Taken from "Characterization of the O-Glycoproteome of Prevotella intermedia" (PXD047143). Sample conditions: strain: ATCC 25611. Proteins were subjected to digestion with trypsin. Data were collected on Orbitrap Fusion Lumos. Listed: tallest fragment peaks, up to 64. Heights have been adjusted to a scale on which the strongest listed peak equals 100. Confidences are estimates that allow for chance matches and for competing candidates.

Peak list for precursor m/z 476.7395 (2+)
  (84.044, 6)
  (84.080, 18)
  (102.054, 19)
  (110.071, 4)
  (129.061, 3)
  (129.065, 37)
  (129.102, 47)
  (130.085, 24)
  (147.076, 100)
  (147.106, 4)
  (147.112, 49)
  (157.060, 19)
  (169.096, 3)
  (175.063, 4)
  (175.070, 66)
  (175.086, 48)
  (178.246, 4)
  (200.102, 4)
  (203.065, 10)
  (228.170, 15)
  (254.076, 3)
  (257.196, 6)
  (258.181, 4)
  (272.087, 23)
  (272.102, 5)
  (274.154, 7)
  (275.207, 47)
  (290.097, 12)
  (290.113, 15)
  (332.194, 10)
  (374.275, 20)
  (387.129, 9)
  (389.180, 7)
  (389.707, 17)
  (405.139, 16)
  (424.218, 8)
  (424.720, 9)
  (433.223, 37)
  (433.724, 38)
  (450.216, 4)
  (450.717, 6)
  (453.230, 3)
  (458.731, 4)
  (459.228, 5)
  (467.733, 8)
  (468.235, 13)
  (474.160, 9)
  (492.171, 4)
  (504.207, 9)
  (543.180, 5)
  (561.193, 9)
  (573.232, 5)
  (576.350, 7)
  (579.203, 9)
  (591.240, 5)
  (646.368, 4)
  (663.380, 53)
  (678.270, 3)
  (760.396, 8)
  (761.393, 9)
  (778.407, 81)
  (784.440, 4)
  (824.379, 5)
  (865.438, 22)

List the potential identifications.
SSDSW(ox)VKK
P(correct): 0.90

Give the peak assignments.
Imm-K-NH3 84.080, y1-H2O 129.102, y1-NH3 130.085, a2 147.076, y1 147.112, b2-H2O 157.060, b2 175.070, int SD 203.065, int VK 228.170, y2-H2O 257.196, y2-NH3 258.181, b3-H2O 272.087, int SW(ox)-H2O 272.102, y2 275.207, b3 290.097, int SW(ox) 290.113, y5²⁺ 332.194, y3 374.275, int DSW(ox)-H2O 387.129, int SW(ox)V 389.180, y6²⁺ 389.707, int DSW(ox) 405.139, y7-H2O²⁺ 424.218, y7²⁺ 433.223, y7²⁺ iso1 433.724, precursor-H2O²⁺ 467.733, int SDSW(ox) 492.171, int DSW(ox)V 504.207, b5-H2O 561.193, y4 576.350, b5 579.203, y5 663.380, b6 678.270, y6-H2O 760.396, y6 778.407, y7 865.438